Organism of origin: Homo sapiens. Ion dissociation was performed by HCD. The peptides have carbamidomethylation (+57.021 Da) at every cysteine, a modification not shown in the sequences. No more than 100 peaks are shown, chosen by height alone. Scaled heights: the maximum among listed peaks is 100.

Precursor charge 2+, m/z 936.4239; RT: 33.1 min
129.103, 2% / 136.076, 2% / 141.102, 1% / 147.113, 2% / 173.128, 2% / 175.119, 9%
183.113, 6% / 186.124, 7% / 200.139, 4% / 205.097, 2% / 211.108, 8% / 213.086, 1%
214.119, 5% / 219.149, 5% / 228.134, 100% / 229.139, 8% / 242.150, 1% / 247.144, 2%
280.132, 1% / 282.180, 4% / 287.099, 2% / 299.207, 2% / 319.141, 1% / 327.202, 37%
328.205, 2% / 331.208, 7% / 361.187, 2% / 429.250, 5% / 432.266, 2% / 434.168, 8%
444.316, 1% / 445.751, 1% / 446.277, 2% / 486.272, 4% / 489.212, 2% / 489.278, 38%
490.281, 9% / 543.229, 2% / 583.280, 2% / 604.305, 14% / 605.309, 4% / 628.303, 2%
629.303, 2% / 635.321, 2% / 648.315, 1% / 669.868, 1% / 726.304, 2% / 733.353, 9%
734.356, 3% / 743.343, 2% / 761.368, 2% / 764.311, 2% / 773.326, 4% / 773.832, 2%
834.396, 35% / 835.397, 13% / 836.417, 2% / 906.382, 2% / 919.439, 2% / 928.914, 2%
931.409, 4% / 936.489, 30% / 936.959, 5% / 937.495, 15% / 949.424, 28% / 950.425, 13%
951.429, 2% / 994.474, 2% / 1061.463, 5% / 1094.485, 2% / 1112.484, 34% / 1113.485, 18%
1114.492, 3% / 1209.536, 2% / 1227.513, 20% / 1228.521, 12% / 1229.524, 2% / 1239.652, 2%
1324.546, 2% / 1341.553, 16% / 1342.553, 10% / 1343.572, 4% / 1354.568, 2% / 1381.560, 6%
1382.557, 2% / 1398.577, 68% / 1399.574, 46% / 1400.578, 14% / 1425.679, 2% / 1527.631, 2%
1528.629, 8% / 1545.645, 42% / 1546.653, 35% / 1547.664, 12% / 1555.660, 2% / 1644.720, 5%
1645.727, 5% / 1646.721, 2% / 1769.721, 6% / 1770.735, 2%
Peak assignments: y(1)+ 175.12 | y(3)+ 331.21 | y(5)+ 489.28 | y(6)+ 604.31 | y(7)+ 733.35 | y(8)+ 834.40 | y(9)+ 949.42 | y(10)+ 1112.48 | y(11)+ 1227.51 | y(12)+ 1341.55 | y(13)+ 1398.58 | y(14)+ 1545.65 | y(14)++ 773.33 | y(15)+ 1644.72 | b(2)+ 228.13 | b(3)+ 327.20 | y(9)-H2O+ 931.41 | y(10)-H2O+ 1094.49 | y(13)-NH3+ 1381.56 | y(14)-H2O+ 1527.63 | y(14)-NH3+ 1528.63 | b(2)-NH3+ 211.11 | b(6)-NH3+ 628.30 | b(7)-NH3+ 743.34 | a(2)+ 200.14 | a(3)+ 299.21 | int. NV-CO 186.12 | int. FG 205.10 | int. NV 214.12 | int. VF-CO 219.15 | int. VF 247.14 | int. GND 287.10 | int. FGN 319.14 | int. NVF 361.19 | int. FGND 434.17 | immonium Y 136.08 | b(2)+ 13C 229.14 | b(3)+ 13C 328.21 | y(5)+ 13C 490.28 | y(6)+ 13C 605.31 | y(7)+ 13C 734.36 | y(14)++ 13C 773.83 | y(8)+ 13C 835.40 | y(9)+ 13C 950.43 | y(9)+ 13C2 951.43 | y(10)+ 13C 1113.49 | y(10)+ 13C2 1114.49 | y(11)+ 13C 1228.52 | y(11)+ 13C2 1229.52 | y(12)+ 13C 1342.55 | y(13)-NH3+ 13C 1382.56 | y(13)+ 13C 1399.57 | y(13)+ 13C2 1400.58 | y(14)+ 13C 1546.65 | y(14)+ 13C2 1547.66 | y(15)+ 13C 1645.73 | y(15)+ 13C2 1646.72
Interpretation: LNVFGNDYDTEDGTGVR
Estimated confidence: 99%
Modifications: none
Molecular formula: C79H118N22O31
Theoretical neutral mass: 1870.8333 Da
Error: -0.0 ppm
Protein: UDP-glucose 4-epimerase (GALE, Q14376)
Residues: 223-239
Organism: Homo sapiens
Precursor neutral mass: 1870.833 Da